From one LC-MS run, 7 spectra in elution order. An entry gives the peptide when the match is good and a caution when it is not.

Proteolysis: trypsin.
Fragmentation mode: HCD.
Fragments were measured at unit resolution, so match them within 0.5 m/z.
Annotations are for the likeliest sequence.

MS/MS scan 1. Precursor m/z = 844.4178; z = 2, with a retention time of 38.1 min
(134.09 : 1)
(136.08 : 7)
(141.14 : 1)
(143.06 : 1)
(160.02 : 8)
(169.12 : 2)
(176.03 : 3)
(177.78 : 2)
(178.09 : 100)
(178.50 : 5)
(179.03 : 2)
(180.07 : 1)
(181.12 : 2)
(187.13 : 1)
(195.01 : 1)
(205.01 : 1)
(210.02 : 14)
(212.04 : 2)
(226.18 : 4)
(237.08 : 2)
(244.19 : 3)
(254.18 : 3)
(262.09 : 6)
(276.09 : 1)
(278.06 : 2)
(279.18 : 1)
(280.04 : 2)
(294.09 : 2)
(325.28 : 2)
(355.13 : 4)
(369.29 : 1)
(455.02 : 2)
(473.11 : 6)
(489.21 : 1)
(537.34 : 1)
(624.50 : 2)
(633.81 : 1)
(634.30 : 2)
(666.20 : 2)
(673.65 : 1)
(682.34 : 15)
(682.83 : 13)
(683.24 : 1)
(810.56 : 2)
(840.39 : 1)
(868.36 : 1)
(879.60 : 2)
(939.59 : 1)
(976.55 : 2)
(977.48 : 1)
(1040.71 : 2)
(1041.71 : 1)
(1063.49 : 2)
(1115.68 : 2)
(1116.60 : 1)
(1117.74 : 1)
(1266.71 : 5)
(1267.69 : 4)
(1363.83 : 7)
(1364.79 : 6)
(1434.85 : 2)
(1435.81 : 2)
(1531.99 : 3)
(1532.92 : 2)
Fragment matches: 624.50 y_6, 810.56 y_8 +GE, 1040.71 y_10 +TE, 1266.71 y_12 +PE, 1363.83 y_13 +P, 682.34 y_13^2, 1434.85 y_14 +A, 1531.99 y_15 +P, 226.18 a_2, 1041.71 y_10 iso1, 1267.69 y_12 iso1, 1364.79 y_13 iso1, 1435.81 y_14 iso1, 1532.92 y_15 iso1
Plausible peptides:
1) [+57.0215]-VPAPPETEGESPAPPR, 0.40

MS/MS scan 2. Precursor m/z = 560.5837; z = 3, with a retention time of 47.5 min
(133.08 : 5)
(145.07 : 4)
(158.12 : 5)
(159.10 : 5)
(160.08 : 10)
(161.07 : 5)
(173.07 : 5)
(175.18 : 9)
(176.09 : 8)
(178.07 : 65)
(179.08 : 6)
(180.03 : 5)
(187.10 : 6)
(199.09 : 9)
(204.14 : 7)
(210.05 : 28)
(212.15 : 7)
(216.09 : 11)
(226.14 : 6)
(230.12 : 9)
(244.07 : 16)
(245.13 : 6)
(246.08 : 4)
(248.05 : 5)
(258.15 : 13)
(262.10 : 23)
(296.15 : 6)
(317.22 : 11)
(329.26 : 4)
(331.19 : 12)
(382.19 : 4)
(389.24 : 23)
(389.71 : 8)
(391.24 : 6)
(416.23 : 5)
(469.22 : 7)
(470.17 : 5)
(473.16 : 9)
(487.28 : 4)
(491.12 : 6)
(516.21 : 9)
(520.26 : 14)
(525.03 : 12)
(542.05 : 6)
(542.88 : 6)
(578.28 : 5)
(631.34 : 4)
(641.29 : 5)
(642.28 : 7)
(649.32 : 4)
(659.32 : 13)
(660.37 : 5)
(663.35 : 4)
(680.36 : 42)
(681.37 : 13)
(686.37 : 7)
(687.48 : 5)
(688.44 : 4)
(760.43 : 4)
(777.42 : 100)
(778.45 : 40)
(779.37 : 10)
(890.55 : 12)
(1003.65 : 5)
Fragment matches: 175.18 y_1 +R, 262.10 y_2 +S, 391.24 y_3 +E, 520.26 y_4 +E, 680.36 y_5 +C[+57.0215], 777.42 y_6 +P, 389.24 y_6^2, 890.55 y_7 +L, 1003.65 y_8 +L, 244.07 b_2 +[+57.0215]-GE, 331.19 b_3 +S, 491.12 b_4 +C[+57.0215], 578.28 b_5 +S, 158.12 y_1-NH3, 663.35 y_5-NH3, 760.43 y_6-NH3, 226.14 b_2-H2O, 473.16 b_4-H2O, 659.32 b_6-H2O, 216.09 a_2, 649.32 a_6, 660.37 b_6-H2O iso1, 681.37 y_5 iso1, 778.45 y_6 iso1
Plausible peptides:
1) [+57.0215]-GESC[+57.0215]SVLLPC[+57.0215]EESR, 0.65
2) GE[+57.0215]SC[+57.0215]SVLLPC[+57.0215]EESR, 0.10

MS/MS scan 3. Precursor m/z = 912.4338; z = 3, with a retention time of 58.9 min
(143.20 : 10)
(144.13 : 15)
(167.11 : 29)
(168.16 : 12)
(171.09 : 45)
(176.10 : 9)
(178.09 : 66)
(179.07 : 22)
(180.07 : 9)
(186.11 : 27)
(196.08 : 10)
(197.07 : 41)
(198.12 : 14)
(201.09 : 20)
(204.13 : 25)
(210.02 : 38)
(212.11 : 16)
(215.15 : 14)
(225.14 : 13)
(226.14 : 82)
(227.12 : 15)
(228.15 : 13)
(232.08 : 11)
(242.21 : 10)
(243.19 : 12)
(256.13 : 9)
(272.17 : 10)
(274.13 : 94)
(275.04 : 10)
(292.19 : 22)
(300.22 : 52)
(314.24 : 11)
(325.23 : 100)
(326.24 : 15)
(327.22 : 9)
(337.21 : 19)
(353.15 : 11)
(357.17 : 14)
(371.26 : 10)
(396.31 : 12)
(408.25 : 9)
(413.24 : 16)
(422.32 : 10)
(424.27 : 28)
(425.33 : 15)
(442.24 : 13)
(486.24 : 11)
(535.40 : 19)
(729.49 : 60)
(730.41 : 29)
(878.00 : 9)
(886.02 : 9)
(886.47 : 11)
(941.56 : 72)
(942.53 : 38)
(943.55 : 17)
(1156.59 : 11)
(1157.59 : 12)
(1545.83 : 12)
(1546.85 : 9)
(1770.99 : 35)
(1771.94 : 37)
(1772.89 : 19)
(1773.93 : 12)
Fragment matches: 422.32 y_3 +C[+57.0215]SR, 535.40 y_4 +L, 729.49 y_6 +GH, 941.56 y_8 +PD, 1156.59 y_10 +SQ, 1545.83 y_13 +MEE, 1770.99 y_15 +PQ, 886.02 y_15^2, 171.09 b_2 +VA, 300.22 b_3 +E, 413.24 b_4 +L, 143.20 a_2, 730.41 y_6 iso1, 942.53 y_8 iso1, 1546.85 y_13 iso1, 1771.94 y_15 iso1
Plausible peptides:
1) VAELQPQVVPQMEESQPDGHLC[+57.0215]SR isolated at M+1, 0.65
2) VAELQPQVVPQMEESQ[+0.9840]PDGHLC[+57.0215]SR, 0.10

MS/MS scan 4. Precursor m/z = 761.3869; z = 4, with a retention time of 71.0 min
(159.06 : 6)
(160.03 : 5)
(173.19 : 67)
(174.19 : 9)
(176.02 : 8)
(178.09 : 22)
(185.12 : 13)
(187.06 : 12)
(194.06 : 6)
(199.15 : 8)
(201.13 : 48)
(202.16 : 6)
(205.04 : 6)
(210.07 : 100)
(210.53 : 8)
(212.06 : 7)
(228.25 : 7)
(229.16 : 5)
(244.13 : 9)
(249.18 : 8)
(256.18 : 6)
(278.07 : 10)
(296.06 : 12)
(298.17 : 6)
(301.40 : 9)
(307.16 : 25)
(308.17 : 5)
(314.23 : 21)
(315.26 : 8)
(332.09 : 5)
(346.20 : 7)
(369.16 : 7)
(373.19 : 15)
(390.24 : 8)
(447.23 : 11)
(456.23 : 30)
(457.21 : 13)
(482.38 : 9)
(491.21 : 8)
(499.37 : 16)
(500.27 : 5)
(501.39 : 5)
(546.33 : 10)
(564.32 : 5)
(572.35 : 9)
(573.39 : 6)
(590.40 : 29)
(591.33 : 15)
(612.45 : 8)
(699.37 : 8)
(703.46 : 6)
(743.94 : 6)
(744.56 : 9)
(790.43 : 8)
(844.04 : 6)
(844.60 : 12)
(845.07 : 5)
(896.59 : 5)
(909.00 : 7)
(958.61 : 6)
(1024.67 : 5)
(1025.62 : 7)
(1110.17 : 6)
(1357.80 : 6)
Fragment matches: 307.16 y_2 +C[+57.0215]K, 1024.67 y_8, 201.13 b_2 +SL, 314.23 b_3 +I, 564.32 b_5 +YS, 844.04 b_15^2, 790.43 y_6-H2O, 296.06 b_3-H2O, 546.33 b_5-H2O, 173.19 a_2
Plausible peptides:
1) SLIYSVKPDKVNNLDQFGESIVTM[+57.0215]C[+57.0215]K, 0.20
2) SLIYSVKPDKVNNLDQFGE[+57.0215]SIVTMC[+57.0215]K, 0.10

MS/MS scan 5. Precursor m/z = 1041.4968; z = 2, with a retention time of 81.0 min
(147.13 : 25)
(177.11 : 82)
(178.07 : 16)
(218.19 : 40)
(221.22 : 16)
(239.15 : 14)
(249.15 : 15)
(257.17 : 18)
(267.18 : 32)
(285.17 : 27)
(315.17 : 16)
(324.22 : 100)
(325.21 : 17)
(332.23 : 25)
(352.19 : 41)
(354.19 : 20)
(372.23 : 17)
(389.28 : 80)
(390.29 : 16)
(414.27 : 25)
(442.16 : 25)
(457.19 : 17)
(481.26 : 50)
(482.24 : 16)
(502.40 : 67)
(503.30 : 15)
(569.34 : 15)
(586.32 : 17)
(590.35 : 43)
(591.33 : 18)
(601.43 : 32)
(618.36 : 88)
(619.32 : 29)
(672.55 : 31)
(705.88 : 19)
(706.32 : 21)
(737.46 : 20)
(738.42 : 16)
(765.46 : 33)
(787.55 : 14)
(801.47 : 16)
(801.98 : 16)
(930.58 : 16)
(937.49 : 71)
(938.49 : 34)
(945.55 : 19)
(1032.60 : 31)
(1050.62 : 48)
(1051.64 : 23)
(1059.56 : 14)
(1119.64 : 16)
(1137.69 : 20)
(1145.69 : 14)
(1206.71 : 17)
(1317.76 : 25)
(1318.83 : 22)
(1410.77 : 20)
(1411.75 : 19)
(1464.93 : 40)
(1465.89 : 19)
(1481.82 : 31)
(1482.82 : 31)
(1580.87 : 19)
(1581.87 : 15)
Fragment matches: 147.13 y_1 +K, 218.19 y_2 +A, 332.23 y_3 +N, 389.28 y_4 +G, 502.40 y_5 +L, 601.43 y_6 +V, 672.55 y_7 +A, 787.55 y_8 +D, 945.55 y_10 +SA, 1145.69 y_12 +LS, 1317.76 y_14 +GD, 1464.93 y_15 +F, 801.47 y_16^2 +H, 352.19 b_2 +[+57.0215]-FF, 481.26 b_3 +E, 618.36 b_4 +H, 765.46 b_5 +F, 937.49 b_7 +GD, 1050.62 b_8 +L, 1137.69 b_9 +S, 569.34 b_9^2, 1410.77 b_12 +SAD, 705.88 b_12^2, 1481.82 b_13 +A, 1580.87 b_14 +V, 315.17 y_3-NH3, 372.23 y_4-NH3, 930.58 y_18-H2O^2, 1119.64 b_9-H2O, 1206.71 b_10-H2O, 177.11 a_1, 324.22 a_2, 590.35 a_4, 737.46 a_5, 390.29 y_4 iso1, 482.24 b_3 iso1, 503.30 y_5 iso1, 619.32 b_4 iso1, 938.49 b_7 iso1, 1051.64 b_8 iso1, 1318.83 y_14 iso1, 1411.75 b_12 iso1, 1465.89 y_15 iso1, 1482.82 b_13 iso1, 1581.87 b_14 iso1
Plausible peptides:
1) [+57.0215]-FFEHFGDLSSADAVLGNAK, 0.70

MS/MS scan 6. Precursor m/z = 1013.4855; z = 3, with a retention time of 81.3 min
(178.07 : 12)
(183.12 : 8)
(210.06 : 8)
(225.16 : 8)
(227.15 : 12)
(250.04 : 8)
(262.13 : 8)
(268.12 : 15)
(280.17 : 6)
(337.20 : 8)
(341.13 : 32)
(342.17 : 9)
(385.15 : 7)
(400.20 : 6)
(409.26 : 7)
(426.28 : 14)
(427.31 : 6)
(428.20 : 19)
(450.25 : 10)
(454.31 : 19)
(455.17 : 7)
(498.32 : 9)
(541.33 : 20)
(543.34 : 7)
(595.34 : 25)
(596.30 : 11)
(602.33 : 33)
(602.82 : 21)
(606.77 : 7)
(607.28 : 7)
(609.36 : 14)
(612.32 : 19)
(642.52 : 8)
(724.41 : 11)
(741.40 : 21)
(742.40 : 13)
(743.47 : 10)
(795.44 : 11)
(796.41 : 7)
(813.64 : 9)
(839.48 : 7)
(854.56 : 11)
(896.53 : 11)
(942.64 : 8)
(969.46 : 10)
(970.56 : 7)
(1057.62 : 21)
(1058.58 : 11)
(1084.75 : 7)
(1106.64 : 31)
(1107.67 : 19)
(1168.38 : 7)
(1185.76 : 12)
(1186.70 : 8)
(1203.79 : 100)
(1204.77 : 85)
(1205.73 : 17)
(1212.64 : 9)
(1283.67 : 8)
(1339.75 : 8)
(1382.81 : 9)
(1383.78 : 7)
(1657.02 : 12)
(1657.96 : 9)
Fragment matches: 262.13 y_2 +DK, 609.36 y_5 +FAE, 724.41 y_6 +D, 795.44 y_7 +A, 896.53 y_8 +T, 1106.64 y_10 +PL, 1203.79 y_11 +P, 602.33 y_11^2, 1657.02 y_15, 268.12 b_2 +[+43.0058]-SH, 428.20 b_3 +C[+57.0215], 541.33 b_4 +I, 612.32 b_5 +A, 741.40 b_6 +E, 854.56 b_7 +I, 969.46 b_8 +D, 1212.64 b_10 +KD, 1283.67 b_11 +A, 642.52 b_11^2, 1382.81 b_12 +V, 1185.76 y_11-H2O, 595.34 b_5-NH3, 400.20 a_3, 596.30 b_5-NH3 iso1, 796.41 y_7 iso1, 970.56 b_8 iso1, 1107.67 y_10 iso1, 1204.77 y_11 iso1, 1383.78 b_12 iso1, 1657.96 y_15 iso1
Plausible peptides:
1) [+43.0058]-SHC[+57.0215]IAEIDKDAVPENLPPLTADFAEDK, 0.85
Theoretical neutral mass: 3037.4339 Da

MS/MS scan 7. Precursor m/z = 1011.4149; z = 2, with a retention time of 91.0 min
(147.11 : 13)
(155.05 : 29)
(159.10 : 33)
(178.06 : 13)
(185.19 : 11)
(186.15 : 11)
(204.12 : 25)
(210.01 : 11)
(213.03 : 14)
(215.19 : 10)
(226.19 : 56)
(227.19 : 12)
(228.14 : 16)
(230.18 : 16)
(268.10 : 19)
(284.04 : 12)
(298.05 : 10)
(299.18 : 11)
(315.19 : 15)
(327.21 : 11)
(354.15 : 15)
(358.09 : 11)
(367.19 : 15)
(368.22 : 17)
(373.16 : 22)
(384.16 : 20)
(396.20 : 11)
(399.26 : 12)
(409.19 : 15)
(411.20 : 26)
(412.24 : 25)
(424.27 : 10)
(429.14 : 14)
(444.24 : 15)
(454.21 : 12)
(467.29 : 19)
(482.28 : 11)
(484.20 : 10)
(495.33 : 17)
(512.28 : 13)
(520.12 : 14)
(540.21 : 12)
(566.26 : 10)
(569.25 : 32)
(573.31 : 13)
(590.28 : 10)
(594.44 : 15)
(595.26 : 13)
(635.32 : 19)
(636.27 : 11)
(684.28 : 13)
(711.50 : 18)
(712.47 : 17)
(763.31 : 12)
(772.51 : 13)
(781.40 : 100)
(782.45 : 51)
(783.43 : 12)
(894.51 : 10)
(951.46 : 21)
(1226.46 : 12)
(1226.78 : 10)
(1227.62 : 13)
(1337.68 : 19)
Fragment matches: 147.11 y_1 +K, 409.19 y_3 +FD, 569.25 y_4 +C[+57.0215], 684.28 y_5 +D, 781.40 y_6 +P, 894.51 y_7 +L, 951.46 y_8 +G, 1226.46 y_10 +C[+57.0215]D, 354.15 b_3 +C[+39.9949]IP, 411.20 b_4 +G, 482.28 b_5 +A, 763.31 y_6-H2O, 454.21 a_5, 159.10 immonium W, 782.45 y_6 iso1
Plausible peptides:
1) C[+39.9949]IPGAWQC[+57.0215]DGLPDC[+57.0215]FDK, 0.70